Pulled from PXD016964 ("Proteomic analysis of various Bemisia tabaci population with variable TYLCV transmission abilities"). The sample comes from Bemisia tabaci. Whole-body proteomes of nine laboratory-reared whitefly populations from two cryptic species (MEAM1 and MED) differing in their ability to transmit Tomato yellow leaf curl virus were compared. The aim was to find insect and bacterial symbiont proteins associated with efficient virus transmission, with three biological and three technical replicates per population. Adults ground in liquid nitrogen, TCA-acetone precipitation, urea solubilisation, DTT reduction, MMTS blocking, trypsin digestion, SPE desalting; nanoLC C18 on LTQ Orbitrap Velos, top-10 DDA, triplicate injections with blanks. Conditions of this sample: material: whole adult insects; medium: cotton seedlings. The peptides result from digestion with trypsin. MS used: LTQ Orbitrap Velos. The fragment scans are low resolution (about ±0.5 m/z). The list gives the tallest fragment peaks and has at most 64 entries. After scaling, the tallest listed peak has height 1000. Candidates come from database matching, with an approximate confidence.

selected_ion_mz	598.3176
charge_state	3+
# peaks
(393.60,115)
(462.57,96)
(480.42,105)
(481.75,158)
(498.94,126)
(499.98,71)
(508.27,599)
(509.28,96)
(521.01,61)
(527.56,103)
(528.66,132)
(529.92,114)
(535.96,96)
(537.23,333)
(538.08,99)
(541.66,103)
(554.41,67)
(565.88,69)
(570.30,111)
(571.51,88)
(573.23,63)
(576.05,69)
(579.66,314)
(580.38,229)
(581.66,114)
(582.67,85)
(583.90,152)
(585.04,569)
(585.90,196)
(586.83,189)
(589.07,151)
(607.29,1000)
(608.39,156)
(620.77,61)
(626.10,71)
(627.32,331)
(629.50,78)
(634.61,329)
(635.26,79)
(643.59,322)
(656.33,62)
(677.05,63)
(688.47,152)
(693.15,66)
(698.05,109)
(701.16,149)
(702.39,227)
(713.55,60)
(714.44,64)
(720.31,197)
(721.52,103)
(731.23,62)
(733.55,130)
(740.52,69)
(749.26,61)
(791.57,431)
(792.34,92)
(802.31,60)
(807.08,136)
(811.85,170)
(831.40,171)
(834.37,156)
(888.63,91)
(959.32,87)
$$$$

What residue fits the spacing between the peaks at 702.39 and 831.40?
The step is 129.01; glutamate (E) has residue mass 129.04 and matches it.

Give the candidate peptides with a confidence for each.
GLRDFIEQNLVDFAR, 99%

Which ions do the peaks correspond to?
y5 at 607.29; y4 at 508.27; b9++ at 537.23; b11++ at 643.59; y14+++ at 579.66; b6 at 702.39; y6 at 720.31; b7 at 831.40; y13++ at 811.85; y8++ at 481.75; y5 isotope at 608.39; y7 at 834.37; b12++ at 701.16; b8++ at 480.42; y4 isotope at 509.28

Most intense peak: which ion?
At m/z 607.29: y5, corresponding to the last 5 residues (VDFAR), charge 1+.

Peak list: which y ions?
y4, y5, y6, y7, y8, y13 and y14.